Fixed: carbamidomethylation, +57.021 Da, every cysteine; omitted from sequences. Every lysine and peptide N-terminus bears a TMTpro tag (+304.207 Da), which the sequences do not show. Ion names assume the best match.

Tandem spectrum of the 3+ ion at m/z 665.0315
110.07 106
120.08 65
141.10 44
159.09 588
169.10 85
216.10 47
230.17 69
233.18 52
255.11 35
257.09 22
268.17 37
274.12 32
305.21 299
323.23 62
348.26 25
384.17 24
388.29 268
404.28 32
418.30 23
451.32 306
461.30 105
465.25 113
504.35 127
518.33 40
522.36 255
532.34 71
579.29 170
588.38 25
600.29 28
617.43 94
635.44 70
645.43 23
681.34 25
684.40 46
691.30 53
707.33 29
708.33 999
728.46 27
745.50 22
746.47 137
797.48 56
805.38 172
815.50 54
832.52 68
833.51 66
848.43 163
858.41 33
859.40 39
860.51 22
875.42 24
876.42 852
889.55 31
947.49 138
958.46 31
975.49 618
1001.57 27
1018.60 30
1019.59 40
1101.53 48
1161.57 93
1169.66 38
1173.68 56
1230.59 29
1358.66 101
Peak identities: y1+ +K 451.32, y2+ +A 522.36, y3+ +L 635.44, y5+ +S(-18.01)Q 832.52, y6+ +W 1018.60, b1+ +C 465.25, b2+ +N 579.29, b3+ +E 708.33, b4+ +P 805.38, b5+ +A 876.42, b6+ +V 975.49, b7+ +W 1161.57, b8+ +S(-18.01) 1230.59, y2-H2O+ 504.35, y3-H2O+ 617.43, y4-NH3+ 746.47, y5-NH3+ 815.50, y6-NH3+ 1001.57, b3-NH3+ 691.30, b5-H2O+ 858.41, b5-NH3+ 859.40, b6-NH3+ 958.46, a5+ 848.43, a6+ 947.49, int PA-CO 141.10, int PA 169.10, int PAV 268.17, int WS(-18.01)Q 384.17, imm(W) 159.09, intact tag 305.21
Proposed peptide: CNEPAVWS(-18.01)QLAK
Certainty: probable
Chemical formula: C77[13C]14H143N19[15N]4O24S; Calculated mass: 1992.0748 Da; Error: -1.1 ppm; Matched intensity: 77%; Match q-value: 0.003; Source protein: Clathrin heavy chain 1 (Cltc, P11442); Location: 1102-1113; Order not fixed by the main ion series: none

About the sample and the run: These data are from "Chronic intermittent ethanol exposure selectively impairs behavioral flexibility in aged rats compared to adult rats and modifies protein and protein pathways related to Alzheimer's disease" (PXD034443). The origin of the sample is Rattus norvegicus. Digestion enzyme: trypsin. Instrument = Q Exactive HF.